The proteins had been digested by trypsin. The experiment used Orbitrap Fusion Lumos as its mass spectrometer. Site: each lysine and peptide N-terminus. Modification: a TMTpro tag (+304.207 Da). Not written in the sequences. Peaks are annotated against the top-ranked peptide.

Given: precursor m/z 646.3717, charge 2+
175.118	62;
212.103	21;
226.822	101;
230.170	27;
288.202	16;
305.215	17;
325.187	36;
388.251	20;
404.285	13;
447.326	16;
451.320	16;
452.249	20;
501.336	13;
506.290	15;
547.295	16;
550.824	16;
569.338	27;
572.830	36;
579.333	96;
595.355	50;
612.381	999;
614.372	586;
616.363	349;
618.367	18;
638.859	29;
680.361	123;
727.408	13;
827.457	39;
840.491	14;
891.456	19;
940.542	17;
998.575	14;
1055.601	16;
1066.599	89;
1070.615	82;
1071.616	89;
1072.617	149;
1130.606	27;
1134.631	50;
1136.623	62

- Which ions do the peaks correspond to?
  175.118 (y1); 288.202 (y2); 612.381 (y5); 727.408 (y6); 840.491 (y7); 452.249 (b1); 680.361 (b3); 891.456 (b5); 595.355 (y5-NH3); 501.336 (b2-CH4SO); 616.363 (b3-CH4SO); 827.457 (b5-CH4SO); 940.542 (b6-CH4SO); 614.372 (parent-CH4SO++); 325.187 (internal-PNL); 305.215 (intact tag)

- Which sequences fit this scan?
  * M[Oxidation]LDPNLLR, probability 99%

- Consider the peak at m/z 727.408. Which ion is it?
  For m/z 727.408, the assignment is y6: the last 6 residues (DPNLLR), charge 1+.

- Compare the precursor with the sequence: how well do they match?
  Error -0.2 ppm vs. calculated m/z 646.3718.